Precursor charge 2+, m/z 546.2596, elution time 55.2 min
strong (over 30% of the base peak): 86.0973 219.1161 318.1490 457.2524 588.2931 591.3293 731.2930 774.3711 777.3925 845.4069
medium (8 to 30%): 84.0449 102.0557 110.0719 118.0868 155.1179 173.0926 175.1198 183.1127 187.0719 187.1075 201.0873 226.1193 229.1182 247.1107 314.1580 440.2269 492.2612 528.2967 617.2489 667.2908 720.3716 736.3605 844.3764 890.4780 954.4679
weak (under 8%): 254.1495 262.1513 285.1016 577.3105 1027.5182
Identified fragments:
m/z 175.1198: y1 +R
m/z 457.2524: y4 +PQG
m/z 588.2931: y5 +M
m/z 774.3711: y6 +W
m/z 845.4069: y7 +A
m/z 247.1107: b2 +M[Oxidation]V
m/z 318.1490: b3 +A
m/z 440.2269: y4-NH3
m/z 183.1127: b2-CH4SO
m/z 254.1495: b3-CH4SO
m/z 219.1161: a2
m/z 226.1193: int(PQ)
m/z 84.0449: imm(Q-NH3)
Peptide: M[Oxidation]VAWMPQGR
Chance of being right: 99%
Alternative assignments: -
Mods: oxidation on M1
Calculated mass: 1090.5052 Da
Mass error: -0.5 ppm
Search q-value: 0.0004
Protein: E3 ubiquitin-protein ligase MARCHF6 (MARCHF6, O60337)
Precursor neutral mass: 1090.505 Da
Order not fixed by the main ion series: M1-V2, P6-G8
Likely interfering peptide: EALGEVMVSR [z=2] - b2 201.0873, y2 262.1513, y4 492.2612, y5 591.3293, y6 720.3716, y7 777.3925, y8 890.4780

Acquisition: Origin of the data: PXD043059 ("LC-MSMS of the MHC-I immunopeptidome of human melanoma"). The sample was obtained from Homo sapiens. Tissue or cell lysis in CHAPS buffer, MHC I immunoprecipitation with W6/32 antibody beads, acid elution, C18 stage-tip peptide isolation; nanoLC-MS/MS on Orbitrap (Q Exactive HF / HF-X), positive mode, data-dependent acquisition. Recorded for this sample: extract: MHC class I immunoprecipitated peptides. Which protease was used? None; the peptides were measured undigested.